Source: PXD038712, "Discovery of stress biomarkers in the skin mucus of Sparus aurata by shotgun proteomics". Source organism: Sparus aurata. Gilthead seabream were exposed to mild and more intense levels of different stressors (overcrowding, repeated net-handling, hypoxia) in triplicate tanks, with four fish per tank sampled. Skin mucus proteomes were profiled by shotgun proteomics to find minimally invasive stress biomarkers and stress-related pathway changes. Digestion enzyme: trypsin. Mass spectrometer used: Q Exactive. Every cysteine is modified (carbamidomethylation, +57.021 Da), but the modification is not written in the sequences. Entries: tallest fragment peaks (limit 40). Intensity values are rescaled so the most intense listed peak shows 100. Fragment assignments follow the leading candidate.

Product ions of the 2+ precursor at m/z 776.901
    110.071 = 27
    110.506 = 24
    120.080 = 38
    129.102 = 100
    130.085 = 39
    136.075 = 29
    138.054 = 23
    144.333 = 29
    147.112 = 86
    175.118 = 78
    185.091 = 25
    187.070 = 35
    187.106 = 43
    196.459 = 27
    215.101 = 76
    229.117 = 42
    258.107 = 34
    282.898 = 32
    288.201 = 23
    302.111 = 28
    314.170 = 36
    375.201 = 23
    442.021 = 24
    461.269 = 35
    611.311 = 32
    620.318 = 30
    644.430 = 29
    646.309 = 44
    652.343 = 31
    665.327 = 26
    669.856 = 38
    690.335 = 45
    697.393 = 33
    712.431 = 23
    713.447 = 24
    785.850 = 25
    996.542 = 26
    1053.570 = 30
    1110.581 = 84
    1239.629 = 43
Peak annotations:
- 147.112: y1 +K
- 461.269: y4 +NSL
- 697.393: y6 +HV
- 996.542: y9 +GIE
- 1053.570: y10 +G
- 1110.581: y11 +G
- 1239.629: y12 +E
- 620.318: y12^2+
- 669.856: y13^2+ +V
- 215.101: b2 +VD
- 314.170: b3 +V
- 129.102: y1-H2O
- 130.085: y1-NH3
- 611.311: y12-H2O^2+
- 187.106: a2
- 187.070: int. EG
- 229.117: int. VE
- 110.071: immonium H
Call: VDVEGGGIEHVNSLK
Est. probability: 99%
Other candidates: none
Modified residues: none; Chemical formula: C66H109N19O24; Calculated monoisotopic mass: 1551.7893 Da; Intensity explained: 55%; Protein's organism: Sparus aurata; Neutral mass: 1551.787 Da; Stretches of unproven order: V1-D2, G7-E9, H10-V11, N12-L14